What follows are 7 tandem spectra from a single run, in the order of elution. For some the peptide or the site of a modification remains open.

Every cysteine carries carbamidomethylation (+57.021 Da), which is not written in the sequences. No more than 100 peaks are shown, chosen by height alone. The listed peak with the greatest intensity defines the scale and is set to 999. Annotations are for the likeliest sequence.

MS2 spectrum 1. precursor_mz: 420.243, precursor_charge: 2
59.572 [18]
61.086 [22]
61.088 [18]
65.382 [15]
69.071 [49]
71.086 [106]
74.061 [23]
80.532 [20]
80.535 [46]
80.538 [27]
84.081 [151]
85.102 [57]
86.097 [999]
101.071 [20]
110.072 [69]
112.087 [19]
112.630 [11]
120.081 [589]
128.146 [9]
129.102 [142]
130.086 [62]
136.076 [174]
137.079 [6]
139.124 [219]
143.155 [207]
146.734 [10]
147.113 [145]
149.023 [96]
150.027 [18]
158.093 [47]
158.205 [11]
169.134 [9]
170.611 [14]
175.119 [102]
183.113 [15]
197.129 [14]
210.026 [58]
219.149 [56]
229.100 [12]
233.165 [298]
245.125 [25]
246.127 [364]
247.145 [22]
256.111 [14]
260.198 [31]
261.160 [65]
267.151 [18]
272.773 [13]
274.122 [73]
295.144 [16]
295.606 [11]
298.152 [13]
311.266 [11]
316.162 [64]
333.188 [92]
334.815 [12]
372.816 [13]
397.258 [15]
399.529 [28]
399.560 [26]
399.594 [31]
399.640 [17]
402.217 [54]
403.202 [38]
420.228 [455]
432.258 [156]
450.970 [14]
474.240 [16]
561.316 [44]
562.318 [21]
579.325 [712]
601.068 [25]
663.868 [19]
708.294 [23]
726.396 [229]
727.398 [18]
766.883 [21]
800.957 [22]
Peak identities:
mz,ion
86.097,Imm-L/I
112.087,Imm-R-NH3
120.081,Imm-F
158.093,y1-NH3
175.119,y1
219.149,internal FV-CO
233.165,a2
245.125,y2-NH3
247.145,internal FV
261.160,b2
267.151,internal FF-CO
295.144,internal FF
316.162,y3-NH3
333.188,y3
432.258,y4
561.316,y5-H2O
562.318,y5-H2O isotope
579.325,y5
726.396,y6
727.398,y6 isotope
Best hit: IFFVASR 90%

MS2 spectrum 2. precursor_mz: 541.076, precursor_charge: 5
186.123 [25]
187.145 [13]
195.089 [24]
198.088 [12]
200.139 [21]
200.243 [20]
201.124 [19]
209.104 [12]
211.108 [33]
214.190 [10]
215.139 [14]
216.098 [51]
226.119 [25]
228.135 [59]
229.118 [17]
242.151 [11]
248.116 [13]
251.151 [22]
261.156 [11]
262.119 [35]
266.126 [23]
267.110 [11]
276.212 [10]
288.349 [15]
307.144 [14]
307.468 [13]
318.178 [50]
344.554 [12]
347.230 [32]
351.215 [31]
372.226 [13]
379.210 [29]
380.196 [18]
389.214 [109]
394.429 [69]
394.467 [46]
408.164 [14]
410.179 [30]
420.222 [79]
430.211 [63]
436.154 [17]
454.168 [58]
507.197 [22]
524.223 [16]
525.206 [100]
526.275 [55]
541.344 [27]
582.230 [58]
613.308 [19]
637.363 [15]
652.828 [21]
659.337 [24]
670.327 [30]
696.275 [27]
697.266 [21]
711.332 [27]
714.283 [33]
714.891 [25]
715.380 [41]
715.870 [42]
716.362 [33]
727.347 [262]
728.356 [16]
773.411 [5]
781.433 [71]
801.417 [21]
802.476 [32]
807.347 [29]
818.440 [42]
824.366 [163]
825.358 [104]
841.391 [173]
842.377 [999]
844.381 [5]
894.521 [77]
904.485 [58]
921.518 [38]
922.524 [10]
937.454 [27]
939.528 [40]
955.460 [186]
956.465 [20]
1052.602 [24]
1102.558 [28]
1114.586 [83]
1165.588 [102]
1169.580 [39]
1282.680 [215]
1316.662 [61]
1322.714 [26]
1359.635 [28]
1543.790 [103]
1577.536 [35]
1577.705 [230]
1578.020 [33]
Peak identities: none
Best hit: unidentified

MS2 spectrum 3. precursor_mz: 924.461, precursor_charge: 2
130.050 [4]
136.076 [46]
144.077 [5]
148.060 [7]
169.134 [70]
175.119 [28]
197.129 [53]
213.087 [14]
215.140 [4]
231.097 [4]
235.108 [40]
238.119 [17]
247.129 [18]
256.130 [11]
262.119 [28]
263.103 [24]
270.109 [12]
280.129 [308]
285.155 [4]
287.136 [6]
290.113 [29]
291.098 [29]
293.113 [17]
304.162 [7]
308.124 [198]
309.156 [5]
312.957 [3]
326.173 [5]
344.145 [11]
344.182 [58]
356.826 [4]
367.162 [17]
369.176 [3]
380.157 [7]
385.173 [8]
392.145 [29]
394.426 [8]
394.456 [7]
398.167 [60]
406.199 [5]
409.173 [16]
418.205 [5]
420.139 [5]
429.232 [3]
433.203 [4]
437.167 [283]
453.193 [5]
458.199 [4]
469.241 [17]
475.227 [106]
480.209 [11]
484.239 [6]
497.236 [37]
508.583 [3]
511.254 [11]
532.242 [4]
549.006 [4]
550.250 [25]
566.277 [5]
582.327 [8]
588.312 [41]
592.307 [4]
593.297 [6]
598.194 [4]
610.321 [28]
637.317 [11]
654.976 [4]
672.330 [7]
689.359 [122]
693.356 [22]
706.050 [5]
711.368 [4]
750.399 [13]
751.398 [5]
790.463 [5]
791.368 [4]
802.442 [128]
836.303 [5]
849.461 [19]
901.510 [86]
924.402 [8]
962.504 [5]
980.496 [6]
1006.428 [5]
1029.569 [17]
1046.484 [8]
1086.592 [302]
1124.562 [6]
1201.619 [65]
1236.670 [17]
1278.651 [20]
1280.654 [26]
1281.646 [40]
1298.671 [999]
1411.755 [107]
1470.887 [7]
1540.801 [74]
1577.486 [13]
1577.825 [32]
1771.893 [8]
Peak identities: none
Best hit: not identified

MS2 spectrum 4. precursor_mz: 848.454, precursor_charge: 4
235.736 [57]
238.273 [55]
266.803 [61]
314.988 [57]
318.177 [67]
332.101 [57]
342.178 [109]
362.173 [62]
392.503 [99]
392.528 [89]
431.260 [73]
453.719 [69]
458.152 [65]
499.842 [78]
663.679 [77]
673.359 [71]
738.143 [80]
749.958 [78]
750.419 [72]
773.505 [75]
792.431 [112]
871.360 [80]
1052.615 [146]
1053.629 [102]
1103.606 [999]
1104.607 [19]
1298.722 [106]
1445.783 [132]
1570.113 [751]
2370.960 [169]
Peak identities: none
Best hit: not identified

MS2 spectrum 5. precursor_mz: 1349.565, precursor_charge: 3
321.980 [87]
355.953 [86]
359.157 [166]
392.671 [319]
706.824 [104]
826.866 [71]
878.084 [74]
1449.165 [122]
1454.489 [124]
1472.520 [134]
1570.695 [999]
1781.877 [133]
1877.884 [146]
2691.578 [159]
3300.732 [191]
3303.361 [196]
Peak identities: none
Best hit: no confident match

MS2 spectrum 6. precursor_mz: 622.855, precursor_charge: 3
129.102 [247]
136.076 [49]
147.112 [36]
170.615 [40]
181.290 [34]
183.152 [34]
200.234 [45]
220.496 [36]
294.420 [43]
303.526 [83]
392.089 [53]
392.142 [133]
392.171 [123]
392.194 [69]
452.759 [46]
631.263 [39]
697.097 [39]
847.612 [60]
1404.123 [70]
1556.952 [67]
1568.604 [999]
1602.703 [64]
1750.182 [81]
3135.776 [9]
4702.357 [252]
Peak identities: none
Best hit: not identified

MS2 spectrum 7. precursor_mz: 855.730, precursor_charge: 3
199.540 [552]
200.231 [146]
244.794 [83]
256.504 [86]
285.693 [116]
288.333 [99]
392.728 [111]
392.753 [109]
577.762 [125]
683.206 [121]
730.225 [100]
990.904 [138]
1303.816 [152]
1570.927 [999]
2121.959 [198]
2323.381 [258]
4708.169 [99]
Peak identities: none
Best hit: unidentified

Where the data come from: The sample material stems from Schistosoma mansoni. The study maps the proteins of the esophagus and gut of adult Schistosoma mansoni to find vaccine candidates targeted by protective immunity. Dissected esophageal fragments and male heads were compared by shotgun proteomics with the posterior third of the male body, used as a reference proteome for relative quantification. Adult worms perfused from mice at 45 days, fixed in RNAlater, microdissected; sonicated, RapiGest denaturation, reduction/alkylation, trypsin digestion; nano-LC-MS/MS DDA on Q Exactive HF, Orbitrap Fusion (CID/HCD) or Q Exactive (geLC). Conditions of this sample: material: esophageal fragment; time: adult, 45 days after mouse infection. Digestion was done with trypsin.